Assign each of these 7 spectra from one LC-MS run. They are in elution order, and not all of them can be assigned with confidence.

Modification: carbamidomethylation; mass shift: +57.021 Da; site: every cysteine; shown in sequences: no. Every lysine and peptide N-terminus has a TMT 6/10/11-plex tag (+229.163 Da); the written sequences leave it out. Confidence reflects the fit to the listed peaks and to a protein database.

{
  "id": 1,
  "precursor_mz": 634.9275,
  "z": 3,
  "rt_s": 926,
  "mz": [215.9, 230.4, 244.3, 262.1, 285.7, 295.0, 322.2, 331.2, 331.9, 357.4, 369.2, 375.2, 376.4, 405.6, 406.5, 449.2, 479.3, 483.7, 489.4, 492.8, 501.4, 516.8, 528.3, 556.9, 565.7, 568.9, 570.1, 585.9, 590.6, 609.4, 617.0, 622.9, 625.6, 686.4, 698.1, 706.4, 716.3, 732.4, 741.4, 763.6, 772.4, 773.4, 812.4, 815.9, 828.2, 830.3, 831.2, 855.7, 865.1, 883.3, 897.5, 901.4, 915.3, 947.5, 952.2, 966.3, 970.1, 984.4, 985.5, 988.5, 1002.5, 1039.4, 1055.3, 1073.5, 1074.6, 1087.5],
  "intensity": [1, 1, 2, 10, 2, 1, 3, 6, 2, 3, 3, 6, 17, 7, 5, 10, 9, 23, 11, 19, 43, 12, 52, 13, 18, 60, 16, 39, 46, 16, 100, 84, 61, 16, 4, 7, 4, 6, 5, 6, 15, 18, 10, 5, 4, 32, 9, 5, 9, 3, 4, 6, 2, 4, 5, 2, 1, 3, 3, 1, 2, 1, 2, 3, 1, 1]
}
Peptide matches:
#1 AGS[+79.9663]ESSSSAGSSGS[+79.9663]LSR (possible, 50%)
#2 AGS[+79.9663]ESSSSAGSS[+79.9663]GSLSR (unlikely, 20%)
#3 AGSES[+79.9663]SSSAGSSGS[+79.9663]LSR (unlikely, 15%)
#4 AGSES[+79.9663]SSSAGSS[+79.9663]GSLSR (unlikely, 5%)
Same sequence; the site is what is uncertain.
Neutral mass: 1901.761 Da
Interpreted peaks (first sequence):
y2 262.1
y3-H2O 357.4
y3 375.2
y11-H3PO4++ 489.4
b8-H2O++ 492.8
y5-H3PO4 501.4
b10-H3PO4++ 516.8
b9-H2O++ 528.3
b10-H2O++ 556.9
b10++ 565.7
b11++ 609.4
y13++ 625.6
y6 686.4
y8-H3PO4 732.4
b5 741.4
b15-H3PO4++ 772.4
y7 or y15++ 773.4
b15-H2O++ or y8-H2O 812.4
b16-H3PO4++ 815.9
y8 830.3
y8 M+1 831.2
b16++ 865.1
b7-H2O 897.5
y9 901.4
b8-H2O 984.4
y10 988.5
b8 1002.5
b9 1073.5
b9 M+1 1074.6

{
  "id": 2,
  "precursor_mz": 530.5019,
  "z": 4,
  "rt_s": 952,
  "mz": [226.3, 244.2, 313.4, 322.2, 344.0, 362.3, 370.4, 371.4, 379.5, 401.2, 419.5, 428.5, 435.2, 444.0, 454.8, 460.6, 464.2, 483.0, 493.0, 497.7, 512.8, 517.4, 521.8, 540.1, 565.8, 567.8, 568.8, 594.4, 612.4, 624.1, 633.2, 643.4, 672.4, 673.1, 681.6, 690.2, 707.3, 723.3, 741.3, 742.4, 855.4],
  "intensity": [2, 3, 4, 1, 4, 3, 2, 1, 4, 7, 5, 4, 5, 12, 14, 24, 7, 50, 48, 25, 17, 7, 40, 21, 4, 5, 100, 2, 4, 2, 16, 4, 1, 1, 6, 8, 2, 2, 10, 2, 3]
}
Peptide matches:
#1 AS[+79.9663]GSENEGDYNPGRK (probable, 90%)
#2 ASGS[+79.9663]ENEGDYNPGRK (unlikely, 5%)
Same sequence; the site is what is uncertain.
Mods: phosphorylation on S2 | Calculated mass: 2117.9785 Da | Precursor mass error: +0.0 ppm | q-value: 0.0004 | Neutral mass: 2117.978 Da
Interpreted peaks (first sequence):
b2-H3PO4 370.4
b7-H3PO4++ 444.0
y10+++ 460.6
b7++ 493.0
y7++ 540.1
b4-H2O 594.4
b4 612.4
y9++ 633.2
b5-H3PO4 643.4
y10++ 690.2
b5 741.3
b5 M+1 742.4
b6 855.4

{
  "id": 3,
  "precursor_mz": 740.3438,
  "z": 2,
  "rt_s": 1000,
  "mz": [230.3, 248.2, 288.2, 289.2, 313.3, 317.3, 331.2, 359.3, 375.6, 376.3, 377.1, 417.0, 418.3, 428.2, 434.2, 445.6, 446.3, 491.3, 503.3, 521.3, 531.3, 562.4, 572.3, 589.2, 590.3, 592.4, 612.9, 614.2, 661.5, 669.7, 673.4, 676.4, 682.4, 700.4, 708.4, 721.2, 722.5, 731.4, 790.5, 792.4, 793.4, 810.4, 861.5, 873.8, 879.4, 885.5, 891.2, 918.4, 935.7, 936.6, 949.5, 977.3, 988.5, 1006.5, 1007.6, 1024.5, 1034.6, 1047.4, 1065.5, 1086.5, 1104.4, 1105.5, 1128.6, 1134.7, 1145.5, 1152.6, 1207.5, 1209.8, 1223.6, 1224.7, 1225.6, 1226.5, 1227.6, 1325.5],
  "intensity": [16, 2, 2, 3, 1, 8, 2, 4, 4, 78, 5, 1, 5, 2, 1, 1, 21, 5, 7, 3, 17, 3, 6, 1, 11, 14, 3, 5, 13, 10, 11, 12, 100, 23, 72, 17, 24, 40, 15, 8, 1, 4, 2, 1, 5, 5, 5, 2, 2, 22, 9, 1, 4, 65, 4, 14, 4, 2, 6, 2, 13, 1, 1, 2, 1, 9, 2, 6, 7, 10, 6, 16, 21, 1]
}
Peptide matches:
#1 SEGSMS[+79.9663]TDK (confident, 98%)
Mods: phosphorylation on S6 | Calculated mass: 1478.6730 Da | Precursor mass error: +0.1 ppm | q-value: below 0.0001 | Neutral mass: 1478.673 Da
Interpreted peaks:
a1 289.2
b1 317.3
y1-NH3 359.3
y1 376.3
a2 418.3
b2 446.3
y2 491.3
b3 503.3
a4 562.4
b4-H2O 572.3
b4 590.3
y3 592.4
y4-H3PO4 661.5
b5 721.2
precursor-H2O++ 731.4
b6-H3PO4 790.5
y5-H3PO4 792.4
y5-H3PO4 M+1 793.4
y6-H3PO4 879.4
y7-H3PO4 936.6
b8-H3PO4 1006.5
b8-H3PO4 M+1 1007.6
y7 1034.6
y8-H3PO4 1065.5
b8 1104.4
b8 M+1 1105.5

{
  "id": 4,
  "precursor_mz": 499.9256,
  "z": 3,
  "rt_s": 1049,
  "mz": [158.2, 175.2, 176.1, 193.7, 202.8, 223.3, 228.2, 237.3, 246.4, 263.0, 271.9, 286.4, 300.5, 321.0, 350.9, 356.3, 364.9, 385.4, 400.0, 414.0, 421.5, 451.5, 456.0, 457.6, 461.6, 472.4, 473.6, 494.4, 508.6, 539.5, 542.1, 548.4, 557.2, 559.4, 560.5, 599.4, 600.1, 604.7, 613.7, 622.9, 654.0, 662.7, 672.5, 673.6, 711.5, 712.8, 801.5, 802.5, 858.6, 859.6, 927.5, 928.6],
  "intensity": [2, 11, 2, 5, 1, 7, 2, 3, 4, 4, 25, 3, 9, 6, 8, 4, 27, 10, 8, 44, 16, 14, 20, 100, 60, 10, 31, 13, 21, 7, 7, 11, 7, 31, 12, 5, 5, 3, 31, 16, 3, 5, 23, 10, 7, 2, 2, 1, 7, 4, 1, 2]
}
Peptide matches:
#1 RS[+79.9663]SGELSSPLR (possible, 50%)
#2 RSS[+79.9663]GELSSPLR (possible, 50%)
Same sequence; the site is what is uncertain.
Neutral mass: 1496.755 Da
Interpreted peaks (first sequence):
y1 175.2
b3-H3PO4++ or y5-NH3++ 271.9
b4-H3PO4++ 300.5
b3++ 321.0
b5-H3PO4++ 364.9
y3 385.4
b5++ 414.0
b6-H3PO4++ or y8-NH3++ 421.5
b6-H2O++ 461.6
y4 472.4
y9++ 473.6
b8-H3PO4++ 508.6
b8-H2O++ or y10-NH3++ 548.4
y5 559.4
y5 M+1 560.5
b4-H3PO4 599.4
b10-H3PO4++ 613.7
b10++ 662.7
y6 672.5
y6 M+1 673.6
y7 801.5
y7 M+1 802.5
y8 858.6
y8 M+1 859.6
b7-H3PO4 928.6

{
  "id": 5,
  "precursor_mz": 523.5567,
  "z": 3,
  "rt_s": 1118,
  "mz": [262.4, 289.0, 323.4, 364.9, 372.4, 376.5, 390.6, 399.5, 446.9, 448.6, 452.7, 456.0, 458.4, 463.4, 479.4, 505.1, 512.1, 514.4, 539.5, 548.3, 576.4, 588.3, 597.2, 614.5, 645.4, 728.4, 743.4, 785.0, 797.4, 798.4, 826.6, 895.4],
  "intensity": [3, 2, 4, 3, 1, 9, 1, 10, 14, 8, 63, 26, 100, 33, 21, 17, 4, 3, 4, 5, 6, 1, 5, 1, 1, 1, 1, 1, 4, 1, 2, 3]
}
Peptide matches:
#1 TVS[+79.9663]DNS[+79.9663]LSNSR (possible, 55%)
#2 T[+79.9663]VSDNS[+79.9663]LSNSR (unlikely, 30%)
Same sequence; the site is what is uncertain.
Neutral mass: 1567.648 Da
Interpreted peaks (first sequence):
y2 262.4
y6-H3PO4++ 323.4
b5-H3PO4++ 364.9
y3 376.5
b6-H3PO4++ 448.6
y4 463.4
b7-H3PO4++ 505.1
b8-H3PO4++ 548.3
y5 576.4
b5 826.6
b6-H3PO4 895.4

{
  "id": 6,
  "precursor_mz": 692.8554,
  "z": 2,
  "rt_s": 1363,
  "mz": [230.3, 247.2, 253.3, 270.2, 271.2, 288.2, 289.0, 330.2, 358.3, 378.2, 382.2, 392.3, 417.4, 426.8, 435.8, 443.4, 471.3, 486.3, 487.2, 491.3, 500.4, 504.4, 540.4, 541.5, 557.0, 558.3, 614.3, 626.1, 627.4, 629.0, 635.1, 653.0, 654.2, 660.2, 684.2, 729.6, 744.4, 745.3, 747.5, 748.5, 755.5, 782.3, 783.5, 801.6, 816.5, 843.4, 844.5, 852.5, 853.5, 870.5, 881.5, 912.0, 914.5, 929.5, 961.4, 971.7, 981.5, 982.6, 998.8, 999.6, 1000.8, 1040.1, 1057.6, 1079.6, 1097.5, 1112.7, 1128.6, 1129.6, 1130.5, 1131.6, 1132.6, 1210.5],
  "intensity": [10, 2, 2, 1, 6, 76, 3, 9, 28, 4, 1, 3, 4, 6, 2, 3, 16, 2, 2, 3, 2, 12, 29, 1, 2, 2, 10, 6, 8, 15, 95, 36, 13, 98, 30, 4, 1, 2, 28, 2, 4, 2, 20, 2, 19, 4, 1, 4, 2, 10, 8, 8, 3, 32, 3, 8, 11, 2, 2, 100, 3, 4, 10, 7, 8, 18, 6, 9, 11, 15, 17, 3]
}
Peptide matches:
#1 QLSS[+79.9663]GVSEIR (likely, 75%)
#2 QLS[+79.9663]SGVSEIR (unlikely, 25%)
Same sequence; the site is what is uncertain.
Neutral mass: 1383.696 Da
Interpreted peaks (first sequence):
y2-H2O 270.2
y2-NH3 271.2
y2 288.2
a1 330.2
b1 358.3
y3 417.4
a2 443.4
b2 471.3
y4 504.4
b3-H2O 540.4
b3 558.3
b4-H3PO4 627.4
y6 660.2
precursor-H2O++ 684.2
b6-H3PO4 783.5
y8-H3PO4 816.5
b7-H3PO4 870.5
b6 881.5
y8 914.5
y9-H3PO4 929.5
b8-H3PO4 999.6
b8-H2O 1079.6
b8 1097.5
b9-H3PO4 1112.7
b9 1210.5

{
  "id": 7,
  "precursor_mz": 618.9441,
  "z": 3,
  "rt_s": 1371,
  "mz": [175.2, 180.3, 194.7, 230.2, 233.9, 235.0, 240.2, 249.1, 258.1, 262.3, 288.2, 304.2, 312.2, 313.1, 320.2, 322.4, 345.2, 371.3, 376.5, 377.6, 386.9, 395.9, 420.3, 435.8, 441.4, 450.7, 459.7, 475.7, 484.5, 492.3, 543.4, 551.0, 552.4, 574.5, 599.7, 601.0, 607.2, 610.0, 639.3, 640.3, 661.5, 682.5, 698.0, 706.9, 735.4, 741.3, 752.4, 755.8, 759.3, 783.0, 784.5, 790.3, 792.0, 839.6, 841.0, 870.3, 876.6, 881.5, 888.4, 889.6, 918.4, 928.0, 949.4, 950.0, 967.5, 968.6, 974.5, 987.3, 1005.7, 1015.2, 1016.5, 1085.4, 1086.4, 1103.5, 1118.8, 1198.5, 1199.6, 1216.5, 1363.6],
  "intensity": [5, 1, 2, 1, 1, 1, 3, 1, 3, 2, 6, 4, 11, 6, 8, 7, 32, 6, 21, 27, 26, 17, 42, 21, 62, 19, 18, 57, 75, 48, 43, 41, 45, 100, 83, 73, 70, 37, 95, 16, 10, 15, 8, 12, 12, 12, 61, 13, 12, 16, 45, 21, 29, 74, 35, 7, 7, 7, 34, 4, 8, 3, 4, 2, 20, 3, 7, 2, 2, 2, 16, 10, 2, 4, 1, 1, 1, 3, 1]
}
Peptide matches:
#1 SSS[+79.9663]STEQSLM[+15.9949]M[+15.9949]GLR (possible, 50%)
#2 SS[+79.9663]SSTEQSLM[+15.9949]M[+15.9949]GLR (possible, 40%)
#3 S[+79.9663]SSSTEQSLM[+15.9949]M[+15.9949]GLR (unlikely, 5%)
Same sequence; the site is what is uncertain.
Neutral mass: 1853.810 Da
Interpreted peaks (first sequence):
y1 175.2
y2 288.2
y5++ 320.2
y3 345.2
b6-H3PO4++ 395.9
y7++ 420.3
b7-H3PO4++ 459.7
y8++ 484.5
y4 492.3
b8-H2O++ or a3 543.4
b8++ 552.4
y10++ or b9-H2O++ 599.7
y5 639.3
y5 M+1 640.3
b5-H3PO4 661.5
b10++ 682.5
b11-H3PO4++ 706.9
b12-H3PO4++ or y6-NH3 735.4
b5-H2O 741.3
y6 752.4
b11++ 755.8
b5 759.3
b12++ 784.5
b6-H3PO4 790.3
b13-H3PO4++ 792.0
y7 839.6
b13++ 841.0
b6-H2O 870.3
b6 888.4
b7-H3PO4 918.4
y8-H2O 949.4
y8 967.5
y8 M+1 968.6
b7 1016.5
b8-H2O 1085.4
b8 1103.5
b9 1216.5
b10 1363.6

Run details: The sample material stems from Homo sapiens. The study asks which protein expression and phosphorylation changes follow microtubule depolymerization by vincristine in G1-phase primary acute lymphoblastic leukemia cells. Elutriated G1 cells were treated with vehicle or vincristine for 12 h, with or without palbociclib pretreatment to block death induction, in biological triplicate and measured by TMT-multiplexed phosphoproteomics and total proteomics. RIPA lysis, FASP trypsin/LysC digestion, TMT10-plex labelling, TiO2 and Fe-NTA phosphopeptide enrichment, basic pH RP fractionation into 18 super-fractions, nanoLC C18, Orbitrap Fusion Lumos SPS-MS3. Recorded for this sample: strain: ALL-5 primary acute lymphoblastic leukemia cells; material: cells (G1 phase, elutriated); health: acute lymphoblastic leukemia; medium: Iscove's Modified Dulbecco's Medium with supplements; extract: phosphopeptide enriched (TiO2 and Fe-NTA). The sample was digested using trypsin. The instrument used was Orbitrap Fusion Lumos. Fragment tolerance: 0.5 m/z.